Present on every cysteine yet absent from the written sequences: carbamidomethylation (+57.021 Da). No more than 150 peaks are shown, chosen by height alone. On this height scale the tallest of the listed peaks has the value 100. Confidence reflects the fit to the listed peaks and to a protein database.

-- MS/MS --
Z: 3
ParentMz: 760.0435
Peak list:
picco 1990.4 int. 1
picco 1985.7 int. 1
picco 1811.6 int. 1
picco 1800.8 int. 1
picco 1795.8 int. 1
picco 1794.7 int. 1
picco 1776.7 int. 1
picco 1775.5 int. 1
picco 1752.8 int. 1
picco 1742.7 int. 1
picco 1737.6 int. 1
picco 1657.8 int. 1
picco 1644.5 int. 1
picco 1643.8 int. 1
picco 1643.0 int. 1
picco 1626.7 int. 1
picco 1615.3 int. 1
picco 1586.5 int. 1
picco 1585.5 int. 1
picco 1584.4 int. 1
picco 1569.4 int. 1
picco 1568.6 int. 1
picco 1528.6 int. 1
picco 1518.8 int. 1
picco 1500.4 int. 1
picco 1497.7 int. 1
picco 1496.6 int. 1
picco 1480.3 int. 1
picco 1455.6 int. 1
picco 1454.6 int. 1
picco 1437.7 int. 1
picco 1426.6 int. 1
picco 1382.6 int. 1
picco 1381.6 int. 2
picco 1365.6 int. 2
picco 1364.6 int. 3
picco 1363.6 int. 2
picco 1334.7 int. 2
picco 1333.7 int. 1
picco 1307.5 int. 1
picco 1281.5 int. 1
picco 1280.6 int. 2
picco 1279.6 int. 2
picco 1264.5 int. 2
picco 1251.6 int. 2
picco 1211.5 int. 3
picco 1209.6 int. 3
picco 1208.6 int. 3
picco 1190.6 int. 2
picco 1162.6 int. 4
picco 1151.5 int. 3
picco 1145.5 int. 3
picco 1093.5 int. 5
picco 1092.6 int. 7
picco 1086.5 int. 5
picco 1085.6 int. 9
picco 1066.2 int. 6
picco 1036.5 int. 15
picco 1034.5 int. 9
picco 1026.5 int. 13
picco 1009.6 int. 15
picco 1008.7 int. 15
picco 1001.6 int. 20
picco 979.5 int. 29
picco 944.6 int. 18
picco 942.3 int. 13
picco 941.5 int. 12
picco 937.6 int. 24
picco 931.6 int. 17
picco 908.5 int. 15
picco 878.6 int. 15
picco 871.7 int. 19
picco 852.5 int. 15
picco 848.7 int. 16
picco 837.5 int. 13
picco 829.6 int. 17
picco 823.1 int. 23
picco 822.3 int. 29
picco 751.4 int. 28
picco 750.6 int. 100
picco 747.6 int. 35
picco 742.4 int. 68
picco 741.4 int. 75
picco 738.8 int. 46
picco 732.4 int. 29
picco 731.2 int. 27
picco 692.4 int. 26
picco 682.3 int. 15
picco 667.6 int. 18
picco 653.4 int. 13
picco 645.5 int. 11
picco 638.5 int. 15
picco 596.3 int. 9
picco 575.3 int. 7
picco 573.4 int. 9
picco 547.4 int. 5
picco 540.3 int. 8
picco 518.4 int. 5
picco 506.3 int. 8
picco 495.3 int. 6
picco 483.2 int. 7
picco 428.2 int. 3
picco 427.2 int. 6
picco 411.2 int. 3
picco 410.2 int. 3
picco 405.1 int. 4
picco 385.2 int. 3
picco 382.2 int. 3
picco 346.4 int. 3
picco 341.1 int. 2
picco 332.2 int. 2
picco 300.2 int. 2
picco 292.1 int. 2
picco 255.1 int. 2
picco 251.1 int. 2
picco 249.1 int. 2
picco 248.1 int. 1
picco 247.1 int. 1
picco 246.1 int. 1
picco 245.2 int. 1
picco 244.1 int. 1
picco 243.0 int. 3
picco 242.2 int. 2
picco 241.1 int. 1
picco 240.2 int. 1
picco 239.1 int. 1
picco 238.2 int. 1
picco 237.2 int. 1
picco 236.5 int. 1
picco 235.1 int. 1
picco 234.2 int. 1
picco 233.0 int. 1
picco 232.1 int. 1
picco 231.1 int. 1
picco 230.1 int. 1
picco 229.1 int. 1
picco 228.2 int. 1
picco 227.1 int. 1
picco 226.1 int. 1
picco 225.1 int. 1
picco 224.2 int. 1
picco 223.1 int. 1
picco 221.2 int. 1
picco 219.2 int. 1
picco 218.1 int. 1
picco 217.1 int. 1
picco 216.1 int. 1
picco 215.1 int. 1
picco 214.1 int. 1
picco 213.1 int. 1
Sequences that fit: {"M(+15.99)EQMVFCQDQIYSVVLK(+8.01)K(+8.01)": "80%"}
Peak labels:
ion	m/z
b_3	405.1
y_8++	483.2
y_9++	547.4
y_10-NH3++ or y_10-H2O++	596.3
y_13++	822.3
y_7	852.5
y_14++	871.7
y_15++	937.6
b_7	942.3
y_16++	1001.6
y_17++	1066.2
y_10	1208.6

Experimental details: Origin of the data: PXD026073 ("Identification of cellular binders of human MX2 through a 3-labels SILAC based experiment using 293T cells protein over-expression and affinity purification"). Sampled organism(s): Homo sapiens. Experimental condition: strain: 293T; material: cell lysate; extract: streptavidin affinity purification. Cleaved with trypsin. Instrument | LTQ Orbitrap Velos. Fragment masses are of low resolution, good to about 0.5 m/z.